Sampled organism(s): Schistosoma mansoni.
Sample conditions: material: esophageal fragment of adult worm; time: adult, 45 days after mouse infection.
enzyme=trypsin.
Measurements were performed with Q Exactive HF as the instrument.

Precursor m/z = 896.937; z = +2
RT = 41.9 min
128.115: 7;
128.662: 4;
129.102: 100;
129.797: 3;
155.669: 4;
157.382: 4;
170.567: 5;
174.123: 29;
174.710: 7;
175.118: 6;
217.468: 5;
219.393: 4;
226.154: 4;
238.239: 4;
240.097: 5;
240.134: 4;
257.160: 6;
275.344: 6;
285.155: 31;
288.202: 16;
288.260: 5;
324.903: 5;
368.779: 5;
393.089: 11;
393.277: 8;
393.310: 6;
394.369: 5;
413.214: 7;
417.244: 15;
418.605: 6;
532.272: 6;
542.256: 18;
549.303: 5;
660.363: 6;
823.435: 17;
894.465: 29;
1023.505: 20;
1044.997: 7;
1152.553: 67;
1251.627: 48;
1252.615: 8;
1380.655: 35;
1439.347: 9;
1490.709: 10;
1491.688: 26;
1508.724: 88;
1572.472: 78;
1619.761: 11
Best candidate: [Carbamidomethyl]-VQQEVEEAYKDELR
Match confidence: likely, 65%
Ion assignments:
129.10: a(1)
1508.72: y(12)
1152.55: y(9)
1251.63: y(10)
1380.66: y(11)
285.16: b(2)
894.47: y(7)
1491.69: y(12)-NH3
1023.51: y(8)
542.26: b(4)
823.44: y(6)
288.20: y(2)
417.24: y(3)
1619.76: y(13)-NH3
1490.71: y(12)-H2O
413.21: b(3)
532.27: y(4)
175.12: y(1)
660.36: y(5)
257.16: a(2)